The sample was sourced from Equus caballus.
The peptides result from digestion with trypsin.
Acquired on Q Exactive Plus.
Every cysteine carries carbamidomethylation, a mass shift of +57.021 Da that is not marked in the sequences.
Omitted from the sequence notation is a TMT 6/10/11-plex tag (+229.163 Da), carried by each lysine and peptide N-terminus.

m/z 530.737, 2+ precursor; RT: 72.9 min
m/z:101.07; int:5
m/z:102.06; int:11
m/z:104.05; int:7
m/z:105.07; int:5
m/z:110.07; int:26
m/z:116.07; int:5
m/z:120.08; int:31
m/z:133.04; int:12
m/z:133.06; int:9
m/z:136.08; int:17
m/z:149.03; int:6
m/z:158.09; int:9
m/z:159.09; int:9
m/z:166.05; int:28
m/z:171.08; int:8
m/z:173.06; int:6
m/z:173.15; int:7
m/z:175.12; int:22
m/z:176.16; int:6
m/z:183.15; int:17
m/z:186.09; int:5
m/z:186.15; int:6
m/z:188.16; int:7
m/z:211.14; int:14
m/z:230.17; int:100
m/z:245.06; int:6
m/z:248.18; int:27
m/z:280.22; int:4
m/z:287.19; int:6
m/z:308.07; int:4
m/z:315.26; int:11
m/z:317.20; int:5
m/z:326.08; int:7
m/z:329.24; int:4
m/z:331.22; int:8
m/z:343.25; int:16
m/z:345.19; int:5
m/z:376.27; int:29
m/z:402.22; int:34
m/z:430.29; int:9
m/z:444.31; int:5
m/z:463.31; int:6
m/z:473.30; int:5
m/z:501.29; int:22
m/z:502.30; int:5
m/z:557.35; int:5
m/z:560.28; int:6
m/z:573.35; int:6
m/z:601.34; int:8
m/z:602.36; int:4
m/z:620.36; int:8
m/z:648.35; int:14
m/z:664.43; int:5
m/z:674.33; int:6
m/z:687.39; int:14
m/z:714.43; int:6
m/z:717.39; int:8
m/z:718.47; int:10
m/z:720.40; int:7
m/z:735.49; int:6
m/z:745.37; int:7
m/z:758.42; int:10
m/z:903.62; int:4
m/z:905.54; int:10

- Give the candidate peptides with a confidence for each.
  - GDVFSCM[Oxidation]: 99%

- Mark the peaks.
  230.17 is cleaved tag; 402.22 is b2; 120.08 is F immonium; 166.05 is y1; 501.29 is b3; 648.35 is b4; 133.04 is C(cam) immonium; 102.06 is y1-CH4SO; 620.36 is a4; 104.05 is M immonium; 326.08 is y2; 287.19 is b1; 308.07 is y2-H2O

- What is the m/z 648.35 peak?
  m/z 648.35 = b4; the first 4 residues (GDVF), charge 1+.

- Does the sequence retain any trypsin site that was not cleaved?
  It has none.

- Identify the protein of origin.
  Ig-like domain-containing protein (A0A9L0SDG9), residues 340 to 346 (shared; other genes: 8).